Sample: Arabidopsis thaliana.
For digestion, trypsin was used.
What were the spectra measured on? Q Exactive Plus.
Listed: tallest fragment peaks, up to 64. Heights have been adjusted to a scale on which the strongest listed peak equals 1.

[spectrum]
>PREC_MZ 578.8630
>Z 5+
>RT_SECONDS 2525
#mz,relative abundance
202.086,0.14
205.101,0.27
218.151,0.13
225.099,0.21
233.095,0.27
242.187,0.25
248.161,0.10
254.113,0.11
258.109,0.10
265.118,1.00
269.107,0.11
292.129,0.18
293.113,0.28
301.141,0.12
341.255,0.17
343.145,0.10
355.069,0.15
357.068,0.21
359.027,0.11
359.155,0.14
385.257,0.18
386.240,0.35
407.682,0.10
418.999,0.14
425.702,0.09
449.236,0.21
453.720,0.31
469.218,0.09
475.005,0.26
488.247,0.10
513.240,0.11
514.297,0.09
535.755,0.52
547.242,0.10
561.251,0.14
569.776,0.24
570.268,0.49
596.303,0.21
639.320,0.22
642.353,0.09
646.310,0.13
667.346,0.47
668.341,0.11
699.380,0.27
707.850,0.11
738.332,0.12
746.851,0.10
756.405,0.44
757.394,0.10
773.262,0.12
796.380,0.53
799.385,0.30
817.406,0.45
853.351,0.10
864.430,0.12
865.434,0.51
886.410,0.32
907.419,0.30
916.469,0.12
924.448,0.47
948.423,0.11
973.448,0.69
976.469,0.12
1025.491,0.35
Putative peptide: YETSHSHSSTGGTGSHGNVGGHGGGAGAPAAK [highly likely]
Formula: C117H176N42O45
Bond coverage: 9 of 31
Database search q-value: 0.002
Peak labels: 218.151 (y2); 265.118 (a2); 293.113 (b2); 386.240 (y4); 514.297 (y6); 639.320 (y16²⁺); 642.353 (y8); 699.380 (y9); 707.850 (y17²⁺); 756.405 (y10)